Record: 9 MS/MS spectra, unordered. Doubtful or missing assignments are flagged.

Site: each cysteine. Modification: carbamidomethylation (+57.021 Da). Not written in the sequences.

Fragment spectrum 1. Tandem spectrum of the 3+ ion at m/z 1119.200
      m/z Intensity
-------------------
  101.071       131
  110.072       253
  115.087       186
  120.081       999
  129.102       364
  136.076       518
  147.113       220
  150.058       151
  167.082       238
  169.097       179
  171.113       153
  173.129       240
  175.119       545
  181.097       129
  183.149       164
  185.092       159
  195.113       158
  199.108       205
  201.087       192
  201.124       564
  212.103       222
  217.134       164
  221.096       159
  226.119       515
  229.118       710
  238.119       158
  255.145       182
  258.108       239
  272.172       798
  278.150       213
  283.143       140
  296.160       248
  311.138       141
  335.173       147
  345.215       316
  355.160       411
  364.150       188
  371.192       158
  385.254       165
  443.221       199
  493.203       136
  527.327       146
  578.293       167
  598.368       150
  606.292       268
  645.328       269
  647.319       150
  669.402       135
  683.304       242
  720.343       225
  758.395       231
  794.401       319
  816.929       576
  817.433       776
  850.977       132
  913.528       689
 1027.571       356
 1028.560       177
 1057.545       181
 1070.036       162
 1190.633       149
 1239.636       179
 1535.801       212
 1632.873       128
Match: no confident match
Neutral mass: 3354.578 Da

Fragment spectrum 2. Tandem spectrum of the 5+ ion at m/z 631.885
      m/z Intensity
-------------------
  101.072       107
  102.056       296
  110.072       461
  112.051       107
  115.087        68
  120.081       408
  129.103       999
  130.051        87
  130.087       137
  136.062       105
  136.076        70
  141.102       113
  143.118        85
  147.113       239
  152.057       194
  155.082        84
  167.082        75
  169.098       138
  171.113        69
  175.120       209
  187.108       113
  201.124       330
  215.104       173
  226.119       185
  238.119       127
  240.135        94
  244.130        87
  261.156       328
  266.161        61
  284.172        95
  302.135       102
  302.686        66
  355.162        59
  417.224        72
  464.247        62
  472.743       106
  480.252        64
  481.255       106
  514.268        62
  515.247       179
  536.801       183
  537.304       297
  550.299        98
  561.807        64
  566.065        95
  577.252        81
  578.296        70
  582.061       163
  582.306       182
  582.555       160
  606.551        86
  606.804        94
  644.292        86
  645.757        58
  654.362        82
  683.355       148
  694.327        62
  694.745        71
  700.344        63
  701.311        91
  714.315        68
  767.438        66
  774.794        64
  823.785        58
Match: unknown
Neutral mass: 3154.389 Da

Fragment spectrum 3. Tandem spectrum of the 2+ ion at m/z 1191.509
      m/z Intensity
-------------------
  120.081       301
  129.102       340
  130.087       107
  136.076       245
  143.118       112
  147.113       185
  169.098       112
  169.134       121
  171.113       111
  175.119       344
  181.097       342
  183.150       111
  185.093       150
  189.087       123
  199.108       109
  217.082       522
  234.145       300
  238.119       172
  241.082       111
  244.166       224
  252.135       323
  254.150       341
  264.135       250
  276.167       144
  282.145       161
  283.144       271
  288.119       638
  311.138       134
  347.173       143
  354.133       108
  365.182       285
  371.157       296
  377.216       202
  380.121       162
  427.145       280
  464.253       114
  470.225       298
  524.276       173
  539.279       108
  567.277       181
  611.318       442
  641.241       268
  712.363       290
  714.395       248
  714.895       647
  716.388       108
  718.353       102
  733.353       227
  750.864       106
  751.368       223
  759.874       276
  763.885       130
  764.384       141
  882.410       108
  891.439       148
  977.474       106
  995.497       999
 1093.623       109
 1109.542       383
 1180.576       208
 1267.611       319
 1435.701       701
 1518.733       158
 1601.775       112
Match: SEAVT[Phospho]PTT[Phospho]PASANPWTSFTTR
Chance of being right: 98%
Calculated mass: 2380.9978 Da
Neutral mass: 2381.003 Da
Identified fragments: imm F = 120.081, internal AV-CO = 143.118, internal PA = 169.098, internal AV = 171.113, y1 = 175.119, internal PT-H2O = 181.097, a2 = 189.087, internal PT = 199.108, b2 = 217.082, y2 = 276.167, internal ANP = 283.144, b3 = 288.119, y3 = 377.216, internal T[Phospho]PT = 380.121, b5-H3PO4 = 470.225, b6-H3PO4 = 567.277, y5 = 611.318, y6 = 712.363, y13++ = 718.353, y14-H3PO4++ = 759.874, y8 = 995.497, y9 = 1109.542, y10 = 1180.576, y11 = 1267.611, y13 = 1435.701, y14-H3PO4 = 1518.733

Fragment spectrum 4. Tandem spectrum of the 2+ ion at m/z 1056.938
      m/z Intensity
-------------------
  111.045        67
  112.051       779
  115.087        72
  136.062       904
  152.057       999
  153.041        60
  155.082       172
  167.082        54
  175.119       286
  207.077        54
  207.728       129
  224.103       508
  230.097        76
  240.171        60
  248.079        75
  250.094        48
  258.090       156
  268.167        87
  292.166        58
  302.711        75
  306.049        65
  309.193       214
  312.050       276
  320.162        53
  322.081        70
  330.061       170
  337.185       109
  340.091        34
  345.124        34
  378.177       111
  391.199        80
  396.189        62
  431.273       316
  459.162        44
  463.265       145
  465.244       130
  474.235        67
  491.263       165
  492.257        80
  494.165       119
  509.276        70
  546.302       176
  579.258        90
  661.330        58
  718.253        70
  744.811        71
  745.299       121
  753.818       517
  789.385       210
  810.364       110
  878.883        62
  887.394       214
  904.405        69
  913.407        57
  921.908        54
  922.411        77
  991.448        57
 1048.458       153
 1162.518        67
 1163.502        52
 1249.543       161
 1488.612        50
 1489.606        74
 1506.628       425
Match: ATS[Phospho]PGLPCSNGSDQDDQKR
Chance of being right: 90%
Close rivals: AT[Phospho]SPGLPCSNGSDQDDQKR (confidence 5%)
Calculated mass: 2111.8579 Da
Neutral mass: 2111.861 Da
Identified fragments, assuming the first: b2-H2O = 155.082, y1 = 175.119, internal PGL = 268.167, b3-H2O = 322.081, b3 = 340.091, internal PCS = 345.124, b5-H3PO4 = 396.189, y3 = 431.273, internal PCSN = 459.162, b5 = 494.165, b6-H3PO4 = 509.276, y4 = 546.302, y5 = 661.330, y13-H2O++ = 744.811, y13-NH3++ = 745.299, y13++ = 753.818, y6 = 789.385, y14++ = 810.364, y16-NH3++ = 878.883, y16++ = 887.394, y7 = 904.405, y17-H3PO4++ = 921.908, y17-H3PO4++ isotope = 922.411, y8 = 991.448, y9 = 1048.458, y10 = 1162.518, y10 isotope = 1163.502, y11 = 1249.543, y13-H2O = 1488.612, y13-NH3 = 1489.606, y13 = 1506.628

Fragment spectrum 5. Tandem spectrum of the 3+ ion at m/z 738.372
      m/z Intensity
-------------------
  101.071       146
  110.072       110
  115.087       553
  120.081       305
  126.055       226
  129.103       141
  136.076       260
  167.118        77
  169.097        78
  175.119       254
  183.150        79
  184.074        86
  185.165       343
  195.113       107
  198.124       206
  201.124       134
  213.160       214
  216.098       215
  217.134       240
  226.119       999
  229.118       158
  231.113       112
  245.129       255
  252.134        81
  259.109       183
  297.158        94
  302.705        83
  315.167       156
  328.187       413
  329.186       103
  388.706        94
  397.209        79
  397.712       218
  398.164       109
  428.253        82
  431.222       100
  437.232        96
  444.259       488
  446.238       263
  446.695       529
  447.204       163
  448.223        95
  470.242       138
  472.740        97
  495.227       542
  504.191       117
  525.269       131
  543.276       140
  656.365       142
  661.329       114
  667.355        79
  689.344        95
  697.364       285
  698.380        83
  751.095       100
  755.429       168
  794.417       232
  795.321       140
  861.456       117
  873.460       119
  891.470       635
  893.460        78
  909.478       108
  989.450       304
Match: not identified
Neutral mass: 2212.094 Da

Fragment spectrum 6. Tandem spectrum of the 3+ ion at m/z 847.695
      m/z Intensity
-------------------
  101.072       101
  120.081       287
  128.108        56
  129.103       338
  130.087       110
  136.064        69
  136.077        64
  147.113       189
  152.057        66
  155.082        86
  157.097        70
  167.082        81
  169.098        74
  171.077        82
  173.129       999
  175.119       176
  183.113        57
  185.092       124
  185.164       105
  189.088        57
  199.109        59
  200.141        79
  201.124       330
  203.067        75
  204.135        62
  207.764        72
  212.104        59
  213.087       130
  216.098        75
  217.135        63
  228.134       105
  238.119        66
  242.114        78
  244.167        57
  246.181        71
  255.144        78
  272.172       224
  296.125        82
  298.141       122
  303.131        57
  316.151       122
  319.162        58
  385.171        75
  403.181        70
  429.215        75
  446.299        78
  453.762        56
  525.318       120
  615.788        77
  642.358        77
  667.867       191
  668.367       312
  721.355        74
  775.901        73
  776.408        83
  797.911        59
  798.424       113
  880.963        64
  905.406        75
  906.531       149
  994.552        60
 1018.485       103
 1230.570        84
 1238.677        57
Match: no confident match
Neutral mass: 2540.063 Da

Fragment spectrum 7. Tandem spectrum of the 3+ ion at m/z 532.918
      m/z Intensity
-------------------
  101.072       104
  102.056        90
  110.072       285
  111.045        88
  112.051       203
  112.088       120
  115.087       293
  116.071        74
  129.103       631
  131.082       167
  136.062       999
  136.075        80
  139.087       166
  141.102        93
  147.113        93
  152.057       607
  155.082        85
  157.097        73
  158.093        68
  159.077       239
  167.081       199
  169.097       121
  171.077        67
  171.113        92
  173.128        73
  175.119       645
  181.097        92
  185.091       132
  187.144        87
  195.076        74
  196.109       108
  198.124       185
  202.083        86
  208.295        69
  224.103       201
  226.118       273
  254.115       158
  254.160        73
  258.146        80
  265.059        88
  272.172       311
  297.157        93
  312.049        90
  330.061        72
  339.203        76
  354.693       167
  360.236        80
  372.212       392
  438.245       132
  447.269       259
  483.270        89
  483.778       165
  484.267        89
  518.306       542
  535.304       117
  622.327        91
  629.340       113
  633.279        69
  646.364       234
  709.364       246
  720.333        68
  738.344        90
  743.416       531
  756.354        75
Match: S[Phospho]PSLNSSTPQASGKR
Chance of being right: 65%
Close rivals: SPS[Phospho]LNSSTPQASGKR (confidence 15%); SPSLNS[Phospho]STPQASGKR (confidence 5%); SPSLNSS[Phospho]TPQASGKR (confidence 5%)
Neutral mass: 1595.732 Da
Identified fragments, assuming the first: imm Q = 101.072, imm R-NH3 = 112.088, y1-NH3 = 158.093, b2-H3PO4 = 167.081, y1 = 175.119, b3-H3PO4 = 254.115, b2 = 265.059, internal PQA = 297.157, y3 = 360.236, y7++ = 372.212, y4 = 447.269, y5 = 518.306, y6-NH3 = 629.340, y6 = 646.364, y7 = 743.416, b8-H3PO4 = 756.354

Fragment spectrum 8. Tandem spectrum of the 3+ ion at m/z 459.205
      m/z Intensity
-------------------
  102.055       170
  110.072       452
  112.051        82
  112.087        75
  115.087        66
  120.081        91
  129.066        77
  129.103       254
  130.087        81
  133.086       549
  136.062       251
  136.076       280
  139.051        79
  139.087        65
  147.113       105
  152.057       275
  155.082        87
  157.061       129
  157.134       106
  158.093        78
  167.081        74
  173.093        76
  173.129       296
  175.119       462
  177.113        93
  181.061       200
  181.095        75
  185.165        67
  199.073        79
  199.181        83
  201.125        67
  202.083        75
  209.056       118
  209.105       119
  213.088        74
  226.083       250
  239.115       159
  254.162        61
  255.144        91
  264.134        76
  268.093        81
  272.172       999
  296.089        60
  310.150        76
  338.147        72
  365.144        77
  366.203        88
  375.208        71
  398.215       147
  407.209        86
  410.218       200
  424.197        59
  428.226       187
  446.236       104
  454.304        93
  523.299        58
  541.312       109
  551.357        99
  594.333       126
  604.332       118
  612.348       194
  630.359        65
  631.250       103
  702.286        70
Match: ENSPTHALSS[Phospho]PR
Chance of being right: 80%
Close rivals: ENSPTHALS[Phospho]SPR (confidence 15%)
Neutral mass: 1374.593 Da
Identified fragments, assuming the first: a1 = 102.055, imm H = 110.072, imm R-NH3 = 112.087, y1-NH3 = 158.093, y1 = 175.119, b2-H2O = 226.083, y2-H2O = 254.162, y2-NH3 = 255.144, y2 = 272.172, internal THA = 310.150, y7-H3PO4++ = 375.208, internal PTHA = 407.209, y7++ = 424.197, y4-H3PO4 = 428.226, y5-H3PO4 = 541.312, y6-H3PO4 = 612.348

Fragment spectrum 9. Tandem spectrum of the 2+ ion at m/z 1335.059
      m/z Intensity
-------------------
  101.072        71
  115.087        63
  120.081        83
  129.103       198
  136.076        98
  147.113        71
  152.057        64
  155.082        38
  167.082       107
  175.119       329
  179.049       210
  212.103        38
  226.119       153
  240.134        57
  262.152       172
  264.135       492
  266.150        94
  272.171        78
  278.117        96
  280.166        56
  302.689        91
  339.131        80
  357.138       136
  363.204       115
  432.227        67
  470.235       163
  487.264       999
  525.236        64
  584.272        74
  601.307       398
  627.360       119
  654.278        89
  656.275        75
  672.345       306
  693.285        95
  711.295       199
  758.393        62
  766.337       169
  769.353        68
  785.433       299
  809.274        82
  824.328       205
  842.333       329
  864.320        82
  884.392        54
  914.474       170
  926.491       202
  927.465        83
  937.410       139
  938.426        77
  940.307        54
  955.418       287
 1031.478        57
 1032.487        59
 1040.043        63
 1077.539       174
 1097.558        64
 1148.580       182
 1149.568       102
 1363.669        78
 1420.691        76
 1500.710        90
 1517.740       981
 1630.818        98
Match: unassigned
Neutral mass: 2668.103 Da

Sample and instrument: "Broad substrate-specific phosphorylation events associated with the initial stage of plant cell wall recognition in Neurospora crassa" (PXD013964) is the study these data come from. The sample derives from Neurospora crassa. Recorded on Q Exactive.